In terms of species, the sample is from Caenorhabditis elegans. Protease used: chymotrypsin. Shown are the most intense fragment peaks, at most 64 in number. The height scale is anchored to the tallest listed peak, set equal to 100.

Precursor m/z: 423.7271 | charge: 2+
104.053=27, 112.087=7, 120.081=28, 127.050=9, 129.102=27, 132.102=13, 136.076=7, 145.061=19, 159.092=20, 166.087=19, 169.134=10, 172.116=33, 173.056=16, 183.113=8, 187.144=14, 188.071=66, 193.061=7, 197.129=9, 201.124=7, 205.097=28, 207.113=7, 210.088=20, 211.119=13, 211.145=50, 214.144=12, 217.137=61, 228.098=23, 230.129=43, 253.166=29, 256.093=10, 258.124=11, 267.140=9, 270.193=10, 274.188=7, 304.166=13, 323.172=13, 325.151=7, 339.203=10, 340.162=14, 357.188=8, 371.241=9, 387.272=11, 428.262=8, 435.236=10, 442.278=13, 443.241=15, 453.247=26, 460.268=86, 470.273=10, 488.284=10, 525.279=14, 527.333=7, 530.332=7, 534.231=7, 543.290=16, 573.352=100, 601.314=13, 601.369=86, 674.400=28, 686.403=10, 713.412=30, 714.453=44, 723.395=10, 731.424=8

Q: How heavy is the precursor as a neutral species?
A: Neutral mass: 845.440 Da; formula: (m/z − 1.00728) × 2.

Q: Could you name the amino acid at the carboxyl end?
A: Residue: tryptophan (W).

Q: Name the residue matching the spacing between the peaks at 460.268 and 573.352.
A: Delta = 113.084; match: leucine or isoleucine (L/I) (residue mass 113.084).

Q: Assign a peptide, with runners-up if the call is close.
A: DGTIRVW [near certain, 99%]

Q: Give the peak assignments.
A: 205.097 y1, 304.166 y2, 460.268 y3, 573.352 y4, 674.400 y5, 731.424 y6, 173.056 b2, 543.290 b5, 443.241 y3-NH3, 713.412 y6-H2O, 256.093 b3-H2O, 525.279 b5-H2O, 145.061 a2, 371.241 internal TIR, 428.262 internal GTIR, 112.087 R-NH3 immonium, 159.092 W immonium

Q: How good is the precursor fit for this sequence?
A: m/z calculated: 423.7271. Resulting error: +0.1 ppm.

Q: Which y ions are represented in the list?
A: y1, y2, y3, y4, y5 and y6.